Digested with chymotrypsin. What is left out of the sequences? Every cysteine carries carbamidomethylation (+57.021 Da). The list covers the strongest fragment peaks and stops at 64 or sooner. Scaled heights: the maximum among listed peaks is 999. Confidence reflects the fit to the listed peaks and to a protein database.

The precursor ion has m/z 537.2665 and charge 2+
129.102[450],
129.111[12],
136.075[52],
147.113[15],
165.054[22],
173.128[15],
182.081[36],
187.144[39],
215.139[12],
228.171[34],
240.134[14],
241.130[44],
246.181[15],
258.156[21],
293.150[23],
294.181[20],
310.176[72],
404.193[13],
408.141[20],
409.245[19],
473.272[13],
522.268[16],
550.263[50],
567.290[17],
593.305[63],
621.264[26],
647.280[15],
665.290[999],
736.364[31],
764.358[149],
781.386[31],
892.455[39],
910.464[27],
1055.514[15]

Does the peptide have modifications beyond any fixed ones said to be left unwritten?
No modification to report.

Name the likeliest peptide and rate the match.
* TRYEDVKY, 0.99

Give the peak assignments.
136.075 immonium Y | 182.081 y1 | 228.171 int VK | 241.130 b2-NH3 | 258.156 b2 | 293.150 y2-NH3 | 310.176 y2 | 404.193 b3-NH3 | 408.141 int YED | 409.245 y3 | 522.268 a4 | 550.263 b4 | 647.280 b5-H2O | 665.290 b5 | 736.364 a6 | 764.358 b6 | 892.455 b7